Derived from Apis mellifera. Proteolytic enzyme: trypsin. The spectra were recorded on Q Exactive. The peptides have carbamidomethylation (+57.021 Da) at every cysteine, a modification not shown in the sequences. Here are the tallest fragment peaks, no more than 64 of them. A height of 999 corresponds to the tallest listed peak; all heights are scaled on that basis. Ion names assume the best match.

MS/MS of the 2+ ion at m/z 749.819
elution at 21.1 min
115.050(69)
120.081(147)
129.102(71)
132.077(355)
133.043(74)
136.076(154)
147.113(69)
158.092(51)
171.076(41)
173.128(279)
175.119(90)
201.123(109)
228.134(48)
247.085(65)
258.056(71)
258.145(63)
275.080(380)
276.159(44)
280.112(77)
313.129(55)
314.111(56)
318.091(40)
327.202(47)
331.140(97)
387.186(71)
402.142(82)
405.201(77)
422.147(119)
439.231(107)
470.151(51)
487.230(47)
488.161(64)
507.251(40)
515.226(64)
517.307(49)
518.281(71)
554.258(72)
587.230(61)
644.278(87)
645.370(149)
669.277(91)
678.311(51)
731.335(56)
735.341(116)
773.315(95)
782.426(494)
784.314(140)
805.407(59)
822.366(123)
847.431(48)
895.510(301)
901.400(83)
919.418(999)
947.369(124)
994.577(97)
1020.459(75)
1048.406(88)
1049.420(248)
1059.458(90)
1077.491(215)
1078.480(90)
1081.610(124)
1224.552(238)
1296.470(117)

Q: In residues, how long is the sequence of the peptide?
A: It has 13 residues.

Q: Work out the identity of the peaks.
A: 919.42 y8, 275.08 b2, 1224.55 y11, 1077.49 y10, 120.08 imm F, 822.37 y7, 422.15 b3, 735.34 y6, 331.14 internal-GCI, 901.40 y8-H2O, 402.14 internal-PSGC, 405.20 y3, 1020.46 y9, 133.04 imm C(cam), 129.10 y1-H2O, 387.19 y3-H2O, 518.28 y4, 258.06 b2-NH3, 147.11 y1, 247.09 a2, 515.23 internal-PSGCI, 258.15 y2-H2O, 678.31 y5, 276.16 y2

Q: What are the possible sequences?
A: NCFGTPSGCIEEK (0.99)
Looks chimeric with: DSDTSVIHQQLTR/2 at m/z 750.38, with 175.12 y1, 318.09 b3, 517.31 y4, 645.37 y5, 782.43 y6, 895.51 y7, 994.58 y8, 1081.61 y9